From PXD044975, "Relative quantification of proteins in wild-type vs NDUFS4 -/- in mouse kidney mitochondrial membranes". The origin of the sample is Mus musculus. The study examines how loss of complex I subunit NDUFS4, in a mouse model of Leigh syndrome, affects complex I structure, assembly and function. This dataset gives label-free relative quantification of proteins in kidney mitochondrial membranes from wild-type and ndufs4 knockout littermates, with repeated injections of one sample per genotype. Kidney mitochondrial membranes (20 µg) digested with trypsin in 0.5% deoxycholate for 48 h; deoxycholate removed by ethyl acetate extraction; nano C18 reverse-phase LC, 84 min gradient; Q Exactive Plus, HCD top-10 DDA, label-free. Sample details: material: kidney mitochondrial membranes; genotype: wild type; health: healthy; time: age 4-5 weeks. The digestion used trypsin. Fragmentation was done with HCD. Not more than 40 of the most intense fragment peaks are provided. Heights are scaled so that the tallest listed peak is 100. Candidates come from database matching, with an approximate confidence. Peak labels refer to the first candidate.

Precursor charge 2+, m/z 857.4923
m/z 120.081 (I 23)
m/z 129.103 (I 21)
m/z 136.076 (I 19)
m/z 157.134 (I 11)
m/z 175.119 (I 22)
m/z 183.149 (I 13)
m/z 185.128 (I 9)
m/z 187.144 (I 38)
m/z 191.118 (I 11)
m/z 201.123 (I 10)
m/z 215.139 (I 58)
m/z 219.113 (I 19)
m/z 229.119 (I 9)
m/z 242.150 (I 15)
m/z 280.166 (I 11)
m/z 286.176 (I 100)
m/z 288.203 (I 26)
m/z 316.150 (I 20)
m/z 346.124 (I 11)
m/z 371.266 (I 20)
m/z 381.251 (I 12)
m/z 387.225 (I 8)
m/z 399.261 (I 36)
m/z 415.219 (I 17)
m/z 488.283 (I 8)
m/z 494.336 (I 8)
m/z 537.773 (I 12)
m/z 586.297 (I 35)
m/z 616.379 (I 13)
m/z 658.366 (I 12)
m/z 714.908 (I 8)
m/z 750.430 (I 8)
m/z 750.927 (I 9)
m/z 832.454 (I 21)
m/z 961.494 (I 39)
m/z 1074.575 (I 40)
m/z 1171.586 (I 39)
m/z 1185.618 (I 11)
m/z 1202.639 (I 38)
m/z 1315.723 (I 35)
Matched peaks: 157.134 is int LA-CO | 175.119 is y1 | 185.128 is int LA | 187.144 is a2 | 215.139 is b2 | 242.150 is int LQ | 286.176 is b3 | 288.203 is y2 | 346.124 is int ESE | 371.266 is a4 | 381.251 is b4-H2O | 399.261 is b4 | 488.283 is y4 | 494.336 is b5-H2O | 616.379 is y5 | 658.366 is y11++ | 714.908 is y12++ | 750.430 is y13++ | 750.927 is y13++ isotope | 832.454 is y7 | 961.494 is y8 | 1074.575 is y9 | 1185.618 is y10-NH3 | 1202.639 is y10 | 1315.723 is y11
Proposed peptide: TLAILQIESEKAELR
Confidence in the match: 0.99
Mods: none
Precursor error: +1.6 ppm
Explained intensity: 69%
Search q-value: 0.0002
Organism: Mus musculus
Measured neutral mass: 1712.970 Da
Order not shown by the fragments: T1-L2, S9-E10, A12-E13